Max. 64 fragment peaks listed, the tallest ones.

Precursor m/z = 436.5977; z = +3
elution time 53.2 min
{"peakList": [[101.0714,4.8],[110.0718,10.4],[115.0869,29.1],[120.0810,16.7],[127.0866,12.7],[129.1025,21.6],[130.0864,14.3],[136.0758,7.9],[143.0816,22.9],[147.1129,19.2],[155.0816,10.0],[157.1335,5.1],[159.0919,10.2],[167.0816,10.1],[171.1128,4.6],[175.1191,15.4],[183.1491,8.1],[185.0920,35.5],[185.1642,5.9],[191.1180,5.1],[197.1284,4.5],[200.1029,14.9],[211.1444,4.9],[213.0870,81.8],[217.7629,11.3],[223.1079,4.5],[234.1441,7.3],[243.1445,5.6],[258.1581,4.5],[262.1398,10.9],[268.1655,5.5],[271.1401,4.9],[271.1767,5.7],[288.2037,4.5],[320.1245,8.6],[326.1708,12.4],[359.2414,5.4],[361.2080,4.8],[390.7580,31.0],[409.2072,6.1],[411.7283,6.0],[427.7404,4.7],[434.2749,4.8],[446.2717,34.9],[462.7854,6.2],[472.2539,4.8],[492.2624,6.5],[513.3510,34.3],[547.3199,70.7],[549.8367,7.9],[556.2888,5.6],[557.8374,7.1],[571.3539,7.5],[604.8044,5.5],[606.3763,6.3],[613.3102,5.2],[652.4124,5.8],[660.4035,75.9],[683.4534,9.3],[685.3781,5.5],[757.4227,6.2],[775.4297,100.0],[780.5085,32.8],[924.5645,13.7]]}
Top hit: AGLSAAGPGLLPRK
Certainty: probable
Mods: none
Calculated mass: 1306.7721 Da
Precursor error: -0.6 ppm
Matched intensity: 21%
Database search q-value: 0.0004
Source protein: Trinucleotide repeat-containing gene 18 protein (Tnrc18, Q80WC3)
Residues: 887-900
Taxon: Mus musculus
Measured neutral mass: 1306.771 Da
Residues the ladder does not order: A1-G7, G9-L10, L11-R13
Fragment ions:
y1 147.11
y4 513.35
y6 683.45
y7 780.51
y7++ 390.76
y1-H2O 129.10
y1-NH3 130.09
y9-NH3++ 446.27
a2 101.07

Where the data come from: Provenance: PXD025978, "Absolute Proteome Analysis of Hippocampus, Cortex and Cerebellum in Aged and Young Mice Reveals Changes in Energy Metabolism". Sample: Mus musculus. Conditions of this sample: strain: C57BL/10J; extract: SDS lysate, MED FASP LysC and trypsin digest. Protease: trypsin. Acquisition: HCD on Q Exactive HF.